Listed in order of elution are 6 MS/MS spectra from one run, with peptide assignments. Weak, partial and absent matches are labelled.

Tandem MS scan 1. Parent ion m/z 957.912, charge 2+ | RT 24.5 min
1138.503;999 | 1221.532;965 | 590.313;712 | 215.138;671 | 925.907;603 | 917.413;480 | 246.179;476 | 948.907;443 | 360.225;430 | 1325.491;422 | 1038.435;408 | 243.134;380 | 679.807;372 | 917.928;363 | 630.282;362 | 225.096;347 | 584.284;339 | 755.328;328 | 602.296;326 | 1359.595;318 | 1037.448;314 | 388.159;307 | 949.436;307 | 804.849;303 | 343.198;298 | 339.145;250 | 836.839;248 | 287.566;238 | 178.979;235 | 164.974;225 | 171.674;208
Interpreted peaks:
246.179  y2 +VK
360.225  y3 +N
590.313  y5 +TQ[Deamidated]
1037.448  y9
1138.503  y10 +T
755.328  y13++ +SHM[Oxidation]
836.839  y14++ +Y
243.134  b2 +EI
630.282  b5 +YSH
1325.491  b11
343.198  y3-NH3
1221.532  y11-CH4SO
804.849  y14-CH4SO++
215.138  a2
925.907  precursor-CH4SO++
948.907  precursor-H2O++
225.096  internal SH
388.159  internal YSH
Match: EIYSHM[Oxidation]TC[Carbamidomethyl]ATDTQ[Deamidated]NVK - possible / EIYSHM[Oxidation]TC[Carbamidomethyl]ATDTQN[Deamidated]VK - possible
These differ only in where the modification sits.

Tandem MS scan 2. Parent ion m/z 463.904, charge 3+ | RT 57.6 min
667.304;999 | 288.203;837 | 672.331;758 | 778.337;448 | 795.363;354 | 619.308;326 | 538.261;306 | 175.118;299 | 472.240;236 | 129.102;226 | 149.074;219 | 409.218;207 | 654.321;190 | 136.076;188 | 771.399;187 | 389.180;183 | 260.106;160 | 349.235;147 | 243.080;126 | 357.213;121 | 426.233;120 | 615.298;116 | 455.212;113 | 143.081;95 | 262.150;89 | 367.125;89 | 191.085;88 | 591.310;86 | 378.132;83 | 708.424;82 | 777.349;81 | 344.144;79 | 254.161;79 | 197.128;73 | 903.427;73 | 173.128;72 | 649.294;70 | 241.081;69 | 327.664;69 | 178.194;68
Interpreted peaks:
175.118  y1 +R
288.203  y2 +I
672.331  y6
771.399  y7 +V
357.213  b3 +KLD
472.240  b4 +D
619.308  b5 +F
654.321  y6-H2O
327.664  y6-H2O++
455.212  b4-NH3
591.310  a5
344.144  internal LDD
378.132  internal DDF
Match: KLDDFVETGD[Dehydrated]IR - possible / KLDDFVET[Dehydrated]GDIR - unlikely / KLDDFVE[Dehydrated]TGDIR - unlikely
These differ only in where the modification sits.
Protein: Lysosome membrane protein 2 (SCARB2, Q14108)

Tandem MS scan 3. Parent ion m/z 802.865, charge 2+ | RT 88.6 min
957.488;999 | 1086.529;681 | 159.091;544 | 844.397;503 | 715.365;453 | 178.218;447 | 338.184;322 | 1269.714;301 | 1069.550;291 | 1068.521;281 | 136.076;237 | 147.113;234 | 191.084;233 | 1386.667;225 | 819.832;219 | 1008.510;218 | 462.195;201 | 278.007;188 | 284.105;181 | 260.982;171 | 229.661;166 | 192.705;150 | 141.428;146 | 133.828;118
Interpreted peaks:
147.113  y1 +K
715.365  y7
844.397  y8 +E
957.488  y9 +L
1086.529  y10 +E
1386.667  y13 +GGW
1068.521  y10-H2O
191.084  a2
159.091  imm(W)
Match: MSGGWELELN[Ammonia-loss]GTEAK - unlikely

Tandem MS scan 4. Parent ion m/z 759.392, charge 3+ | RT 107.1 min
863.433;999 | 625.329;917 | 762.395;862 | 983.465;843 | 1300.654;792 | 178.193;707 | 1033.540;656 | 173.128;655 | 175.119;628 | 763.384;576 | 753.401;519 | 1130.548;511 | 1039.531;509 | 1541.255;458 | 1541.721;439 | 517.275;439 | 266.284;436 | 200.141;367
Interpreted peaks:
175.119  y1 +R
625.329  y5
762.395  y6 +H
863.433  y7 +T
1033.540  y9 +GL
517.275  y9++
1130.548  b10
1300.654  b12 +LG
173.128  a2
Match: SLDGLRPDEFLGLTHTYSVR - probable
Elemental formula: C101H158N28O32
Protein: Transmembrane 9 superfamily member 1 (TM9SF1, O15321)
Order not shown by the fragments: S1-F10, T16-V19

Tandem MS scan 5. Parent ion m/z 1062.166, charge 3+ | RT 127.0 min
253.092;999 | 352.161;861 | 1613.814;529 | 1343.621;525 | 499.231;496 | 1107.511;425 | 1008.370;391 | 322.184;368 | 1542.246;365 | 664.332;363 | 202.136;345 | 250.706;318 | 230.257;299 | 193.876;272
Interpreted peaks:
322.184  y2 +FR
664.332  y6
1107.511  y10
1343.621  y12 +HV
253.092  b2 +DH
352.161  b3 +V
499.231  b4 +F
Match: DHVFWSVSGVDADPDLVHVEAQDLGGDFR picked at isotope +2 - probable
Elemental formula: C141H204N38O47
Protein: VPS10 domain-containing receptor SorCS2 (SORCS2, Q96PQ0)
Order not shown by the fragments: D1-H2, W5-V17, H18-V19, E20-D23, L24-D27, F28-R29

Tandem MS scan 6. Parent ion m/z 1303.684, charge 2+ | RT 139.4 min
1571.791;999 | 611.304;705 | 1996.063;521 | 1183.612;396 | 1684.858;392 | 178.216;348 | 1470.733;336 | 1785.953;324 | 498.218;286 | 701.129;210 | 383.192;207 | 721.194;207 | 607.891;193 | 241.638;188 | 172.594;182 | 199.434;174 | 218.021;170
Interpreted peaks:
1183.612  y12
1470.733  y15 +SSL
1571.791  y16 +T
1684.858  y17 +I
1785.953  y18 +T
1996.063  y20 +PL
611.304  b6
383.192  internal PADV
498.218  internal PADVD
Match: IPADVDPLTITSSLSSD[Dehydrated]GVLTVNGPR - unlikely / IPADVDPLTITSSLSSDGVLT[Dehydrated]VNGPR - unlikely / IPADVDPLTITSSLS[Dehydrated]SDGVLTVNGPR - unlikely / IPADVDPLTITSSLSS[Dehydrated]DGVLTVNGPR - unlikely
These differ only in where the modification sits.

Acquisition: Species sampled: Homo sapiens. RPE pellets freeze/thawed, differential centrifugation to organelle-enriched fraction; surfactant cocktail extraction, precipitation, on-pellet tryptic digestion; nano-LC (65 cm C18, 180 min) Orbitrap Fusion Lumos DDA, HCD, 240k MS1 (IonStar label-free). Cleaved with trypsin. Data were collected on Orbitrap Fusion Lumos.